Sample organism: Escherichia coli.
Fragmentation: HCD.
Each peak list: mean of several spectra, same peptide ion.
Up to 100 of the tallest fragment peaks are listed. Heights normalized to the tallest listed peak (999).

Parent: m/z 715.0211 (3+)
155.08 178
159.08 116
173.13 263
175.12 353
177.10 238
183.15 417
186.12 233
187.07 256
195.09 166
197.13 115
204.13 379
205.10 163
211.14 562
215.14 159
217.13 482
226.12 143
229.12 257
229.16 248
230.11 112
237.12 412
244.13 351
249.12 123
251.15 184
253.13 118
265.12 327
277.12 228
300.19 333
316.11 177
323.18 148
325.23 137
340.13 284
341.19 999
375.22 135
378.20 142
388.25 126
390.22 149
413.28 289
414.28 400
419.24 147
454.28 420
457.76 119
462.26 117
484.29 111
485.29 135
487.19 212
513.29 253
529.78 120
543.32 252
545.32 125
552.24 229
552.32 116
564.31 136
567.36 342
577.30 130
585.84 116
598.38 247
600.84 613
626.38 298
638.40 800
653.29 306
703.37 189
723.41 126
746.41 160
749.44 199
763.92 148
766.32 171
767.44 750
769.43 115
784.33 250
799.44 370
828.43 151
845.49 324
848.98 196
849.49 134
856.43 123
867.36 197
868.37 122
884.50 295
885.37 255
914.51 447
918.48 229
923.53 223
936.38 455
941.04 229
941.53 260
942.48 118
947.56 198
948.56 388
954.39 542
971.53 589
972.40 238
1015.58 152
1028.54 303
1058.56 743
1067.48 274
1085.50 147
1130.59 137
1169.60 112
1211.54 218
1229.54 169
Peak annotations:
* 204.13 = y2 +GK
* 341.19 = y3 +H
* 454.28 = y4 +L
* 567.36 = y5 +L
* 638.40 = y6 +A
* 767.44 = y7 +E
* 914.51 = y8 +F
* 457.76 = y8^2
* 971.53 = y9 +G
* 1058.56 = y10 +S
* 529.78 = y10^2
* 187.07 = b2 +AD
* 316.11 = b3 +E
* 552.24 = b5 +VH
* 653.29 = b6 +T
* 784.33 = b7 +M
* 885.37 = b8 +T
* 972.40 = b9 +S
* 1085.50 = b10 +L
* 1229.54 = b12 +SG
* 186.12 = y2-H2O
* 323.18 = y3-H2O
* 749.44 = y7-H2O
* 375.22 = y7-H2O^2
* 856.43 = y16-NH3^2
* 766.32 = b7-H2O
* 867.36 = b8-H2O
* 954.39 = b9-H2O
* 1067.48 = b10-H2O
* 1211.54 = b12-H2O
* 159.08 = a2
* 868.37 = b8-H2O isotope
Top candidate: ADEVHTMTSLSGFEALLHGK (0.99)
Mods: none
Molecular formula: C93H147N25O31S
Calculated mass: 2142.0416 Da
Intensity explained: 40%
Cleavages seen: 16 of 19
Order not shown by the fragments: A1-D2, V4-H5, G19-K20